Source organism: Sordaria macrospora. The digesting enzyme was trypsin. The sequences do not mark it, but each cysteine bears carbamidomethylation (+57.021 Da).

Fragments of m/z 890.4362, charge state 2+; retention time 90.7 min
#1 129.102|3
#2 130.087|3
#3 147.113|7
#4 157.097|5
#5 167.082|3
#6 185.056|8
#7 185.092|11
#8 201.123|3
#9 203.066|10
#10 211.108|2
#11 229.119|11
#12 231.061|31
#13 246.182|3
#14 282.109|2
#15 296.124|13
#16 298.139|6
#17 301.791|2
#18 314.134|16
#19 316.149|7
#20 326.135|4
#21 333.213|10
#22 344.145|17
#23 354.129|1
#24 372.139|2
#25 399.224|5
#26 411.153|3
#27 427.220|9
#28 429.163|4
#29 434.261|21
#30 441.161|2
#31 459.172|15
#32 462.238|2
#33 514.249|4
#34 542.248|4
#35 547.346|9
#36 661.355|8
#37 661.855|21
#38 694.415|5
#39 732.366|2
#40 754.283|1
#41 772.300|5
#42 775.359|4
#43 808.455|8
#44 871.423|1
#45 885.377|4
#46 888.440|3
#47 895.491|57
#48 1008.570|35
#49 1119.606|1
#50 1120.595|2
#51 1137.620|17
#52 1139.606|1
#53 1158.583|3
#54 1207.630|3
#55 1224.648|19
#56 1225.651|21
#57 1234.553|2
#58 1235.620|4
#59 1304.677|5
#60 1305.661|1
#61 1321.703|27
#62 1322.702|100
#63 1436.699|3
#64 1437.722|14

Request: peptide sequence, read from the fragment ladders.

In neutral form, the 2+ precursor at m/z 890.4362 has a mass of 1778.858 Da.

Beginning at water plus a proton (19.018), read the y ions from the C-terminus:
y1 147.113: +128.095 = K
y2 246.182: +99.069 = V
y3 333.213: +87.031 = S
y4 434.261: +101.048 = T
y5 547.346: +113.085 = L/I
y6 694.415: +147.069 = F
y7 808.455: +114.040 = N
y8 895.491: +87.036 = S
y9 1008.570: +113.079 = L/I
y10 1137.620: +129.050 = E
y11 1224.648: +87.028 = S
y12 1321.703: +97.055 = P
MH+ exceeds the last y ion by 458.16, corresponding to an unresolved gap

For the b series, read from the N-terminus and start from a proton (1.007):
b2 231.061: +230.054 = possibly D + D
b3 344.145: +113.084 = L/I
b4 459.172: +115.027 = D
b? 772.300: +313.128 = an unresolved gap
b? 885.377: +113.077 = L/I

That gives <gap 230.054>LDPSELSNFLTSVK; these steps do not settle the rest. Leu and Ile weigh the same, so both are written L.

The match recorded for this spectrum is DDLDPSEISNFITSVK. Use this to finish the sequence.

230.054: DD, 230.054 by calculation
The whole peptide comes to 1778.857 Da, against 1778.858 measured.

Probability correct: 0.99
Fragment assignments:
  147.11 y1
  246.18 y2
  333.21 y3
  434.26 y4
  547.35 y5
  694.42 y6
  808.46 y7
  895.49 y8
  1008.57 y9
  1137.62 y10
  1224.65 y11
  1321.70 y12
  661.36 y12++
  231.06 b2
  344.15 b3
  459.17 b4
  772.30 b7
  885.38 b8
  129.10 y1-H2O
  130.09 y1-NH3
  1119.61 y10-H2O
  1120.60 y10-NH3
  1207.63 y11-NH3
  1304.68 y12-NH3
  326.14 b3-H2O
  441.16 b4-H2O
  754.28 b7-H2O
  203.07 a2
  316.15 a3
  157.10 internal-PS-CO
  167.08 internal-PS-H2O
  185.09 internal-PS
  201.12 internal-IS
  229.12 internal-DL
  296.12 internal-PSE-H2O
  314.13 internal-PSE
  427.22 internal-PSEI
  429.16 internal-DPSE
  462.24 internal-ISNF
  514.25 internal-PSEIS
  1225.65 y11 M+1